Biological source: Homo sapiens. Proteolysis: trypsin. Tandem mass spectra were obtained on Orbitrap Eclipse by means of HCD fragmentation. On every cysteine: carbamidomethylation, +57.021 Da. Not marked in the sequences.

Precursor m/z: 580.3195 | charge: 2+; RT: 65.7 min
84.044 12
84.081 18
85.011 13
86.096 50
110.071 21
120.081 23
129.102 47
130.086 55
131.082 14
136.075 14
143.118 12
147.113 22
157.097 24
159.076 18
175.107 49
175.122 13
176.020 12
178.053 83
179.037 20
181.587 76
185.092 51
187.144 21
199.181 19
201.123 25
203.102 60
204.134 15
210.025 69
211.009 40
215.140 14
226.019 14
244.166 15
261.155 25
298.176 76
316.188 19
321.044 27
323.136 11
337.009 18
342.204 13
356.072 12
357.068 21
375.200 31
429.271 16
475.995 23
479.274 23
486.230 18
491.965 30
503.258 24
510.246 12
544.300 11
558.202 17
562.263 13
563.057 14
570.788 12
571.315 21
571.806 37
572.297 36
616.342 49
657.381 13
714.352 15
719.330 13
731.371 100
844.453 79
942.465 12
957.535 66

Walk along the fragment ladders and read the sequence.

The precursor ion (m/z 580.3195, charge 2+) has a neutral mass of 1158.624 Da.

From the C-terminus, the y series, with water plus one proton (19.018) as its origin:
y1 147.113: +128.095 = K
y2 261.155: +114.042 = N
y3 375.200: +114.045 = N
y4 503.258: +128.058 = Q
y5 616.342: +113.084 = L/I
y6 731.371: +115.029 = D
y7 844.453: +113.082 = L/I
y8 957.535: +113.082 = L/I
MH+ minus the last y ion: 202.10 = a gap that could be A + M, or T + T

b series | from N-terminus | start H+ (1.007):
b2 203.102: +202.095 = a gap that could be A + M, or T + T
b3 316.188: +113.086 = L/I
b4 429.271: +113.083 = L/I
b5 544.300: +115.029 = D
b6 657.381: +113.081 = L/I

Putting the steps together: (202.095 Da)LLDLQNNK. This is not a full sequence. L stands for leucine or isoleucine, which have the same mass.

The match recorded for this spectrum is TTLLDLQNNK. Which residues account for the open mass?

TT weighs 202.095, for the gap of 202.095.
Peptide mass: 1158.624 Da (calculated).

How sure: almost certain
Peak annotations: {"y6": 731.371, "y7": 844.453, "b3-H2O": 298.176, "y8": 957.535, "b2": 203.102, "y1-NH3": 130.086, "b2-H2O": 185.092, "imm L/I": 86.096, "y5": 616.342, "a2": 175.107, "y1-H2O": 129.102, "precursor-NH3^2": 571.806, "y3": 375.200, "y2": 261.155, "y4": 503.258, "y8^2": 479.274, "y1": 147.113, "TL-CO internal": 187.144, "precursor-H2O^2": 571.315, "b3": 316.188, "y4-NH3": 486.230, "imm K-NH3": 84.081, "b4": 429.271, "y6-NH3": 714.352, "TL internal": 215.140, "LLD internal": 342.204, "b6": 657.381, "imm Q-NH3": 84.044, "b5": 544.300}